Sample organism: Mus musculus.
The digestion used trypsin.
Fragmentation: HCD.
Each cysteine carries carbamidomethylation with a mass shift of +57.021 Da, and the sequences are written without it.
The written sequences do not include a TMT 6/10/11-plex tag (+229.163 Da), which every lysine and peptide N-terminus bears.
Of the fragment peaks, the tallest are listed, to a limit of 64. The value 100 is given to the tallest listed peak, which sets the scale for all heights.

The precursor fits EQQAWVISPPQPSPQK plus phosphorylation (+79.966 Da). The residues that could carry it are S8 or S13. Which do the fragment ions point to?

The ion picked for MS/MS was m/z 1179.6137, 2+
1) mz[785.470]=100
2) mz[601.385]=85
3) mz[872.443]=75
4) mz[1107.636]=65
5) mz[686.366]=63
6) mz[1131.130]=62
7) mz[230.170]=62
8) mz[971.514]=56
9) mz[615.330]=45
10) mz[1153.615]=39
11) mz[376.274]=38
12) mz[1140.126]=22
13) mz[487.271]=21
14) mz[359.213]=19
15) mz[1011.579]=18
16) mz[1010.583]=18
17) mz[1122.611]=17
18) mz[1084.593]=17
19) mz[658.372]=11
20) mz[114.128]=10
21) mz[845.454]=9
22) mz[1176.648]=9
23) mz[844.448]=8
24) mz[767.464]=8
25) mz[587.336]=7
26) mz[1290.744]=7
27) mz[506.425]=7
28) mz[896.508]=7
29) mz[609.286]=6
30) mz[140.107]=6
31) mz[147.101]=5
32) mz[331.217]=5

With the modification on S8 there is a fit to y5 at 785.470, y7 at 1010.583 and y8 at 1107.636; with it on S13 there is not. The location is S8: EQQAWVIS(ph)PPQPSPQK.

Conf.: 99%
Peak identities: 230.17: cleaved tag, 331.22: a1, 359.21: b1, 376.27: y1, 487.27: b2, 587.34: a3, 601.39: y3, 615.33: b3, 658.37: a4, 686.37: b4, 767.46: y5-H2O, 785.47: y5, 844.45: a5, 872.44: b5, 896.51: y6-NH3, 971.51: b6, 1010.58: y7, 1011.58: y7 M+1, 1084.59: b7, 1107.64: y8, 1153.62: b8-H3PO4, 1176.65: y9-H3PO4